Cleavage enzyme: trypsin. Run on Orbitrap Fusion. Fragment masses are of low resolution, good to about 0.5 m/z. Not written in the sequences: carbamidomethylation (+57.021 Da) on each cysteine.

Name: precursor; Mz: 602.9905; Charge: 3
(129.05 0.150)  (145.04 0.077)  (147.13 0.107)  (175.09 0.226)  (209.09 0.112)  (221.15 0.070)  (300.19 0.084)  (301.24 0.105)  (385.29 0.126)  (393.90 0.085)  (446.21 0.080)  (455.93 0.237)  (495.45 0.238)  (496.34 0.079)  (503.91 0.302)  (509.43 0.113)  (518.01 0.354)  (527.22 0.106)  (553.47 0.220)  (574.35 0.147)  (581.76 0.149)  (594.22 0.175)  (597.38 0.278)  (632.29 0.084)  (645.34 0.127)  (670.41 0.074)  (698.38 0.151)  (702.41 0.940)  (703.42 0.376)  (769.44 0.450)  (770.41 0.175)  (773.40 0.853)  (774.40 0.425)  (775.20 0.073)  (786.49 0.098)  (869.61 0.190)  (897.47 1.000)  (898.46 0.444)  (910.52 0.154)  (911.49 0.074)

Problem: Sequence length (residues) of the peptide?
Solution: Its length is 17 residues.

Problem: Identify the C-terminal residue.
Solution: R, arginine.

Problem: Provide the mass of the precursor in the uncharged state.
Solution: Neutral mass: 1805.950 Da; formula: (m/z − 1.00728) × 3.

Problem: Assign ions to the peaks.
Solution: 145.04 y2++, 175.09 y1, 385.29 b3 or b7++, 446.21 y4, 455.93 y9++, 518.01 b9++, 527.22 y15+++, 553.47 b10++, 574.35 y5, 581.76 b11++ or y12-H2O++, 597.38 parent-H2O+++, 645.34 y6, 670.41 a6, 698.38 b6, 702.41 y7, 703.42 y7 iso1, 769.44 b7, 770.41 b7 iso1, 773.40 y8, 774.40 y8 iso1, 897.47 b8, 898.46 b8 iso1, 910.52 y9, 911.49 y9 iso1

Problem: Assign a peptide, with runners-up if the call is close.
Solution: {"IDREIAAQHAGAQTGIR": 0.99}

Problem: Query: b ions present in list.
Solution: b6, b7, b8, b9 and b10.

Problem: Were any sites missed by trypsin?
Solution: The enzyme failed to cut after R3, giving a count of 1.